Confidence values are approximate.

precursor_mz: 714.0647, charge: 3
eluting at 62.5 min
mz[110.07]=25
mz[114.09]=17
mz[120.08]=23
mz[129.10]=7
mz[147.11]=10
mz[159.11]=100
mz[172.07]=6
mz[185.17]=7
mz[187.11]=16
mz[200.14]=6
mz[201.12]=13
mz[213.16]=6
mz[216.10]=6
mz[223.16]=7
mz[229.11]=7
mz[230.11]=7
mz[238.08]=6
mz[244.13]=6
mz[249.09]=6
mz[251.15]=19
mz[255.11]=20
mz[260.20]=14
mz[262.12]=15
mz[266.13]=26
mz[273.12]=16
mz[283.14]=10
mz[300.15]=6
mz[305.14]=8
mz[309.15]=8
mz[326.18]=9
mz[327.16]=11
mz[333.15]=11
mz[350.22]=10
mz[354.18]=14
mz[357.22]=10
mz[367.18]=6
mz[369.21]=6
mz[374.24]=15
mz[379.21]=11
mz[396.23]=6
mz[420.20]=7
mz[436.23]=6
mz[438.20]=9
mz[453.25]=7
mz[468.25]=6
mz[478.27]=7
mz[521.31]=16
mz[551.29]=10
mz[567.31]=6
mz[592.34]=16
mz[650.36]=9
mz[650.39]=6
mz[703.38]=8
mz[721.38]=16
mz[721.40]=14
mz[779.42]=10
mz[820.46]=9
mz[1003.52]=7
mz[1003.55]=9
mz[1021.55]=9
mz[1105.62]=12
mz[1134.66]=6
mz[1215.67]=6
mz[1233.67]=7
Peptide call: SVGNTVVLHQTALVEAFNLK
Chance of being right: 99%
PTMs: none; Chemical formula: C96H158N26O29; Bonds covered: 11 of 19; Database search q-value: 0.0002; Protein: Intraflagellar transport protein 70A2 (Ift70a2, A2AKQ8); Position in protein: 237-256; Taxon: Mus musculus
Peak annotations:
110.07,immonium H
120.08,immonium F
129.10,y1-18
147.11,y1
159.11,a2
187.11,b2
201.12,internal-TV
213.16,internal-VL
230.11,internal-QT
244.13,b3
255.11,internal-GNT-18
260.20,y2
262.12,internal-FN
266.13,internal-HQ
273.12,internal-GNT
333.15,internal-AFN
350.22,internal-VLH
357.22,y3-17
374.24,y3
379.21,internal-LHQ
521.31,y4
592.34,y5
703.38,y6-18
721.38,y6
820.46,y7
1105.62,y10
1215.67,y11-18
1233.67,y11

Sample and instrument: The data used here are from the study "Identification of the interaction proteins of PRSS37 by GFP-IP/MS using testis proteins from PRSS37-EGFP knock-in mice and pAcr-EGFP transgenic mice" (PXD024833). Sample origin: Mus musculus. Proteins were subjected to digestion with trypsin. What were the spectra measured on? TripleTOF 5600.